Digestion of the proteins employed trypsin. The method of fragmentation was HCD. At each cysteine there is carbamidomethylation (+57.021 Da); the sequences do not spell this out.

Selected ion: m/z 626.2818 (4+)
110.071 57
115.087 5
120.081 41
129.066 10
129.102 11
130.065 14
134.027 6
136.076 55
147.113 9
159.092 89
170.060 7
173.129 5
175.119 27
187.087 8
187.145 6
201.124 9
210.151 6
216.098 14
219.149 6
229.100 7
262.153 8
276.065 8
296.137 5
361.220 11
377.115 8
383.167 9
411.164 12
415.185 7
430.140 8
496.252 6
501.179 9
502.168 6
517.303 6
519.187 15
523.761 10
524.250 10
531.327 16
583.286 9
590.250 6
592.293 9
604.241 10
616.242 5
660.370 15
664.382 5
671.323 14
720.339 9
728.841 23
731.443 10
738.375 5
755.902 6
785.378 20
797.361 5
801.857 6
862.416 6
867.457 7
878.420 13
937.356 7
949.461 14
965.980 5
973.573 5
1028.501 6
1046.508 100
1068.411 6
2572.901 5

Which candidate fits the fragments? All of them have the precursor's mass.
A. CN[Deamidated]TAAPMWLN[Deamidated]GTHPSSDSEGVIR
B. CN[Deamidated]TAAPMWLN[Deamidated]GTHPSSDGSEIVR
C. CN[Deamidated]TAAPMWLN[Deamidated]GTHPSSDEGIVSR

C; CN[Deamidated]TAAPMWLN[Deamidated]GTHPSSDEGIVSR.

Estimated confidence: 99%
Identified fragments: [(110.071, "imm(H)"), (159.092, "imm(W)"), (175.119, "y1"), (229.100, "internal PM"), (262.153, "y2"), (276.065, "b2"), (296.137, "internal GTH"), (361.220, "y3"), (377.115, "b3"), (411.164, "internal N[Deamidated]GTH"), (415.185, "internal DEGI"), (430.140, "b4-H2O"), (501.179, "b5-H2O"), (502.168, "b5-NH3"), (519.187, "b5"), (523.761, "y10++"), (531.327, "y5"), (583.286, "y11-H2O++"), (592.293, "y11++"), (616.242, "b6"), (660.370, "y6"), (671.323, "y13++"), (728.841, "y14++"), (785.378, "y15++"), (862.416, "y8"), (878.420, "y16++"), (949.461, "y9"), (1028.501, "y10-H2O"), (1046.508, "y10")]